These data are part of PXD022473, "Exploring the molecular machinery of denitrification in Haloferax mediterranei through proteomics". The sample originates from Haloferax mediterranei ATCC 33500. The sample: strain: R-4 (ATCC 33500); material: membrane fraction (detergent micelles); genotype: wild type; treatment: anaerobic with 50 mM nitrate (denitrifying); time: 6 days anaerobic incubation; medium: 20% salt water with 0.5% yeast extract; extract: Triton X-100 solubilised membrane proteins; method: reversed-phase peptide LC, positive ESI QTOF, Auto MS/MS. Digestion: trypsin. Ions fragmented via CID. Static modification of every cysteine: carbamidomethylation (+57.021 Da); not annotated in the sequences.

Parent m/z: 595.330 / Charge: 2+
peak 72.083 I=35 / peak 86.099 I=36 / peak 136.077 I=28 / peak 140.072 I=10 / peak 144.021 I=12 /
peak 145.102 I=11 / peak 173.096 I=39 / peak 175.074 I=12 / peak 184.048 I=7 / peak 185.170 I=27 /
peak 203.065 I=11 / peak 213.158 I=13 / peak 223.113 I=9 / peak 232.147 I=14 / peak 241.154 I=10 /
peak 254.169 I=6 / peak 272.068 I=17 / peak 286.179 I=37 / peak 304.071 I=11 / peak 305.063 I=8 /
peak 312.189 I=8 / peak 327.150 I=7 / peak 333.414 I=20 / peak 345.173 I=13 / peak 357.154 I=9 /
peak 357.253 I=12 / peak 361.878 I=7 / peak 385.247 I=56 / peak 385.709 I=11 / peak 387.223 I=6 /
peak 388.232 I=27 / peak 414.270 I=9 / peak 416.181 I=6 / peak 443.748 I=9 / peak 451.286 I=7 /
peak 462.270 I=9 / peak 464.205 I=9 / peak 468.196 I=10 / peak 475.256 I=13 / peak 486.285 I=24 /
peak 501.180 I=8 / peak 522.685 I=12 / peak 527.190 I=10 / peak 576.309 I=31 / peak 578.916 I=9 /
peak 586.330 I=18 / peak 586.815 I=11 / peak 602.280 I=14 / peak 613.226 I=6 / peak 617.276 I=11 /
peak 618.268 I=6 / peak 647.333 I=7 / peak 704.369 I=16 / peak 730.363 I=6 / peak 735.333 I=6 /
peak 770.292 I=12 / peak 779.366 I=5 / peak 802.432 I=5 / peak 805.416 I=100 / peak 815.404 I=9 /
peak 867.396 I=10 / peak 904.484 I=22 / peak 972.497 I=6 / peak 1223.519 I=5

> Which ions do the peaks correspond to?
{"388.23": "y4", "475.26": "y5 +S", "576.31": "y6 +T", "704.37": "y8 +GA", "805.42": "y9 +T", "904.48": "y10 +V", "286.18": "b3 +TAL", "385.25": "b4 +V", "486.29": "b5 +T", "802.43": "b9", "443.75": "y10-H2O 2+", "357.25": "a4", "586.33": "precursor-H2O 2+", "586.82": "precursor-NH3 2+", "213.16": "internal-LV", "72.08": "immonium V"}

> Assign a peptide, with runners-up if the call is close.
{"TALVTGATSGVGR": 0.99}